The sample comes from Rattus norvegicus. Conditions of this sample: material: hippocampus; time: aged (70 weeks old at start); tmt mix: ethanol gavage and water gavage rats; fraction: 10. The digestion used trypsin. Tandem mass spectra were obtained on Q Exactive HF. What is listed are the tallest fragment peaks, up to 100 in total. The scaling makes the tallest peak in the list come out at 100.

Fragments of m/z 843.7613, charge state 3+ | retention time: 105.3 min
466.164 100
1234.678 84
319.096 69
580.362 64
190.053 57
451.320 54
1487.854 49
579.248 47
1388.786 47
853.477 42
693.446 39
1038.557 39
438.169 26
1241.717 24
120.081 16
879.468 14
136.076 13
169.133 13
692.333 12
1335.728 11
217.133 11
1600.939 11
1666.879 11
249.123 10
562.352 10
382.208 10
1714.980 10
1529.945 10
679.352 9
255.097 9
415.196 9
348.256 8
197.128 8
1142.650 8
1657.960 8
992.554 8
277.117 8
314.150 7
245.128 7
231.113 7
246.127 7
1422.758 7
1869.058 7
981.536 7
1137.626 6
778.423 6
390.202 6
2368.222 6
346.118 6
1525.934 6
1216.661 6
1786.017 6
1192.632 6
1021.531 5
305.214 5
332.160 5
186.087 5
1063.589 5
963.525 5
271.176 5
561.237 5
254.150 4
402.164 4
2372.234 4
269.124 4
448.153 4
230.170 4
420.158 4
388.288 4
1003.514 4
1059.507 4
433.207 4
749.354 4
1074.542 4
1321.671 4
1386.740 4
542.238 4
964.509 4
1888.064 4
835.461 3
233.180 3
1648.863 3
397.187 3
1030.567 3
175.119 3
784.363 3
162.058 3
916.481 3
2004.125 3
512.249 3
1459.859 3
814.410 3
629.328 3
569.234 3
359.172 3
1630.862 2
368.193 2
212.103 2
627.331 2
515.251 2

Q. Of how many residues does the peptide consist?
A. Peptide length = 19 residues.

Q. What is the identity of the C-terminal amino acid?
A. That is lysine (K).

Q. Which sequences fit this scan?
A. [Acetyl]-M[Oxidation]EFLLGNPFSTPVGQC[Carbamidomethyl]LEK[TMTpro]
Confidence in the match: high

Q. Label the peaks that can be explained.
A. 120.081 (imm. F), 162.058 (a1+), 169.133 (int. PV-CO), 186.087 (int. GQ), 190.053 (b1+), 197.128 (int. PV), 212.103 (int. NP), 217.133 (int. PF-CO), 245.128 (int. PF), 249.123 (int. EF-CO), 254.150 (int. PVG), 255.097 (b2-CH4SO+), 269.124 (int. GNP), 277.117 (int. EF), 305.214 (tag ion), 314.150 (int. PFS-H2O), 319.096 (b2+), 332.160 (int. PFS), 346.118 (int. GQC[Carbamidomethyl]), 359.172 (int. NPF), 382.208 (int. LGNP), 390.202 (int. EFL), 402.164 (b3-CH4SO+), 433.207 (int. PFST), 438.169 (a3+), 448.153 (b3-H2O+), 451.320 (y1+), 466.164 (b3+), 515.251 (b4-CH4SO+), 542.238 (int. PVGQC[Carbamidomethyl]), 561.237 (b4-H2O+), 562.352 (y2-H2O+), 579.248 (b4+), 580.362 (y2+), 629.328 (int. PFSTPV), 692.333 (b5+), 693.446 (y3+), 749.354 (b6+), 835.461 (y4-H2O+), 853.477 (y4+), 963.525 (y5-H2O+), 964.509 (y5-NH3+), 981.536 (y5+), 1021.531 (y6-NH3+), 1038.557 (y6+), 1137.626 (y7+), 1216.661 (y8-H2O+), 1234.678 (y8+), 1335.728 (y9+), 1422.758 (y10+), 1648.863 (y12-H2O+), 1666.879 (y12+)

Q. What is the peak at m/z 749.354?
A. Ion b6+ is the peak at m/z 749.354: the first 6 residues (MEFLLG), charge 1+.